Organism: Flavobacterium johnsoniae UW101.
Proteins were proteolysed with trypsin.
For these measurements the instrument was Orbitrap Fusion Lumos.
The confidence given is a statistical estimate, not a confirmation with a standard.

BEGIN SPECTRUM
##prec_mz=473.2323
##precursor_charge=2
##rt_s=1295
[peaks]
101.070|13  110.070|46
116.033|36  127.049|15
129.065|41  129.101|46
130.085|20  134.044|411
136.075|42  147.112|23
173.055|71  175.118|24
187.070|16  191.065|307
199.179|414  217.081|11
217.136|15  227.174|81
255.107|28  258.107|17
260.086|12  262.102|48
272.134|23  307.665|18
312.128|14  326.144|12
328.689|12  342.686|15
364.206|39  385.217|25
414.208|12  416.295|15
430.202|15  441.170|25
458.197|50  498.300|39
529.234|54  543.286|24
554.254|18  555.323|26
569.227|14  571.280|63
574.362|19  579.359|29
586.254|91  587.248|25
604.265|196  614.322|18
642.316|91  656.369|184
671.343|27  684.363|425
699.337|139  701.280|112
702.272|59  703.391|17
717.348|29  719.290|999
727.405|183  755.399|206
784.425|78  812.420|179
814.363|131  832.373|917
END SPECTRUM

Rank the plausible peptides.
ILDRGEAGD
Estimated probability: 99%

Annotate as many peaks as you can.
y7 719.290
y8 832.373
b6 684.363
a2 199.179
y1 134.044
y2 191.065
b7 755.399
y6 604.265
a6 656.369
a7 727.405
b8 812.420
y8-H2O 814.363
y7-H2O 701.280
y6-H2O 586.254
b2 227.174
a8 784.425
y2-H2O 173.055
int. DRGE 458.197
y3 262.102
int. AG 129.065
b4 498.300
y1-H2O 116.033
b5 555.323
int. LDR 385.217
int. DR 272.134
int. GEA 258.107
int. GE 187.070
b6^2 342.686
int. AG-CO 101.070
int. RGEA 414.208

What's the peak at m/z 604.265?
mz=604.265; ion=y6; description=the last 6 residues (RGEAGD), charge 1+